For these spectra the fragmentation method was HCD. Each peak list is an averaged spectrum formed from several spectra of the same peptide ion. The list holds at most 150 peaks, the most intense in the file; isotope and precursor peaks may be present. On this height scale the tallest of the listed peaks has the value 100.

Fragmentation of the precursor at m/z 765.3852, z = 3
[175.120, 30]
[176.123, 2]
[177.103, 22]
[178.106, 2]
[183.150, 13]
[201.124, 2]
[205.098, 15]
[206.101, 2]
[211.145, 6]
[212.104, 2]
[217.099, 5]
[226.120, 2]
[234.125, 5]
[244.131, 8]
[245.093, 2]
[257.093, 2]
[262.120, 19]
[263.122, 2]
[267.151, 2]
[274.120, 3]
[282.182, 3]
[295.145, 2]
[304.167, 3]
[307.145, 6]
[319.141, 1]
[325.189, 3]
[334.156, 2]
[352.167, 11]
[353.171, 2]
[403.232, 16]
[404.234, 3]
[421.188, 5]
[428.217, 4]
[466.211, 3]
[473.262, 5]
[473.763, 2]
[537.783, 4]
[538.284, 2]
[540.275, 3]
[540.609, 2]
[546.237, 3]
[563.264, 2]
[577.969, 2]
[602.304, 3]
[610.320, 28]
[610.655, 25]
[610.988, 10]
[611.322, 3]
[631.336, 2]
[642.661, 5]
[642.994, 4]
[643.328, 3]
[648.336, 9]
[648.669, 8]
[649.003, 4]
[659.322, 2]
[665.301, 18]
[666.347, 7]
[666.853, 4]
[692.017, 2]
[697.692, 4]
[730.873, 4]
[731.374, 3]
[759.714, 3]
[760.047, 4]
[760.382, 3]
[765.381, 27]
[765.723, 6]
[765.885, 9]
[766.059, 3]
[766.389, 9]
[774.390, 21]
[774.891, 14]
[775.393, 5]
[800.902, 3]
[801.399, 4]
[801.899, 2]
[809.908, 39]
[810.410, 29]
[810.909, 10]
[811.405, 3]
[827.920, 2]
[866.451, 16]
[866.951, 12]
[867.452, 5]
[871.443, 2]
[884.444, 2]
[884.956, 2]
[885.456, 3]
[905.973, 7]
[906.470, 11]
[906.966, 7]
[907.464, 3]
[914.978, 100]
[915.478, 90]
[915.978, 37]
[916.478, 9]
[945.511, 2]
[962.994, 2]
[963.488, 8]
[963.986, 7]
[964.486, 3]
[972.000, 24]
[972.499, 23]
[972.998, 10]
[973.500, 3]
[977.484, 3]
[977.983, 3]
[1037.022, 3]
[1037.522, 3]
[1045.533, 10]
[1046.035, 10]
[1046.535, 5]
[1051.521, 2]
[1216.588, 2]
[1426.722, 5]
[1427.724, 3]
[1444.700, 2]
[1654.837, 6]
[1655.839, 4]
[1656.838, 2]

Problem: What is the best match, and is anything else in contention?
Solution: GFFNPIASEKEEGTRLDLDR [almost certain]

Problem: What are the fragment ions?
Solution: 175.120 y1, 403.232 y3, 945.511 y8, 473.262 y8++, 537.783 y9++, 602.304 y10++, 666.347 y11++, 730.873 y12++, 774.390 y13++, 809.908 y14++, 866.451 y15++, 914.978 y16++, 972.000 y17++, 648.336 y17+++, 1045.533 y18++, 205.098 b2, 352.167 b3, 466.211 b4, 563.264 b5, 800.902 y14-H2O++, 801.399 y14-NH3++, 905.973 y16-H2O++, 906.470 y16-NH3++, 962.994 y17-H2O++, 1037.022 y18-NH3++, 334.156 b3-H2O, 546.237 b5-NH3, 659.322 b6-NH3, 1051.521 b19-H2O++, 177.103 a2, 759.714 precursor-NH3+++, 765.381 precursor+++, 183.150 PI-CO internal, 211.145 PI internal, 212.104 NP internal, 234.125 FN-CO internal, 262.120 FN internal, 267.151 FF-CO internal, 282.182 PIA internal, 295.145 FF internal, 325.189 NPI internal, 176.123 y1 isotope, 178.106 a2 isotope, 206.101 b2 isotope, 263.122 FN internal isotope, 353.171 b3 isotope, 404.234 y3 isotope, 473.763 y8++ isotope, 538.284 y9++ isotope, 648.669 y17+++ isotope, 649.003 y17+++ 2nd isotope, 666.853 y11++ isotope, 731.374 y12++ isotope, 760.047 precursor-NH3+++ isotope, 760.382 precursor-NH3+++ 2nd isotope, 765.723 precursor+++ isotope, 766.059 precursor+++ 2nd isotope, 774.891 y13++ isotope, 775.393 y13++ 2nd isotope, 801.899 y14-NH3++ isotope, 810.410 y14++ isotope, 810.909 y14++ 2nd isotope, 811.405 y14++ 3rd isotope, 866.951 y15++ isotope, 867.452 y15++ 2nd isotope, 906.966 y16-NH3++ isotope, 907.464 y16-NH3++ 2nd isotope, 915.478 y16++ isotope, 915.978 y16++ 2nd isotope, 916.478 y16++ 3rd isotope, 972.499 y17++ isotope, 972.998 y17++ 2nd isotope, 973.500 y17++ 3rd isotope, 1037.522 y18-NH3++ isotope, 1046.035 y18++ isotope, 1046.535 y18++ 2nd isotope